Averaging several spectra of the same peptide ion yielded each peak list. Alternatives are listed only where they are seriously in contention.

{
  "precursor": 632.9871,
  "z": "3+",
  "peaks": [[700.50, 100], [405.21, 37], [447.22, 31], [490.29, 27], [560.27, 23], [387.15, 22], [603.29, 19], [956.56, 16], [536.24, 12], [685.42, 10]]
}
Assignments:
405.21: y3
603.29: y5
700.50: y6
956.56: y8
387.15: y3-H2O
Candidate peptides: {"QQPS[+79.9663]PLLPQQPVVEEK": "high, 90%"}
Elemental formula: C81H134N21O29P
Share of listed intensity explained: 65%
Bond coverage: 4 of 15
Residues the ladder does not order: Q1-P8, E14-K16

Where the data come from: Organism: Zea mays. Note that fragmentation was by HCD. Fragments were measured at unit resolution, so match them within 0.5 m/z.